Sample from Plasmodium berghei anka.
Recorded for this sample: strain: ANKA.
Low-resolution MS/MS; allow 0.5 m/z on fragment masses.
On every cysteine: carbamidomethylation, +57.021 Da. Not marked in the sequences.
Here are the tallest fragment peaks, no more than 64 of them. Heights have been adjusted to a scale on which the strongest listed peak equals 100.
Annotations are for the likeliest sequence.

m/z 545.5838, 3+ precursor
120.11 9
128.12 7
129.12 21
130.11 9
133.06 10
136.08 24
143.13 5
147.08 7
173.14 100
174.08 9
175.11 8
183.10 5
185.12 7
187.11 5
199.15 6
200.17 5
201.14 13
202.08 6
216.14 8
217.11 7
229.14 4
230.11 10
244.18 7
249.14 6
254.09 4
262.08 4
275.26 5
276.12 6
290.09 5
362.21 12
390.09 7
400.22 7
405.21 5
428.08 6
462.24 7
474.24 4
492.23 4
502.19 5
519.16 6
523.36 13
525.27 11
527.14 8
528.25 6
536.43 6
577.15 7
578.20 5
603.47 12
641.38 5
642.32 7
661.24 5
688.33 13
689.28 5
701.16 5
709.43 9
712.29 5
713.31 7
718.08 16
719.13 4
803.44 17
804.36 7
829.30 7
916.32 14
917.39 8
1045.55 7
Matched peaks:
- 129.12: y1-H2O
- 136.08: imm(Y)
- 147.08: y1
- 173.14: a2
- 183.10: b2-H2O
- 201.14: b2
- 275.26: y2
- 362.21: y3
- 474.24: b8^2
- 523.36: y8^2
- 525.27: y4
- 603.47: y9^2
- 688.33: y5
- 689.28: y5+i
- 718.08: y11^2
- 803.44: y6
- 804.36: y6+i
- 916.32: y7
- 917.39: y7+i
- 1045.55: y8
Candidate: SINDCELDYYSKK (0.99)
Formula: C70H107N17O26S
Precursor error: +0.1 ppm
Explained intensity: 53%
Observed mass: 1633.730 Da
Residues the ladder does not order: S1-I2, N3-D4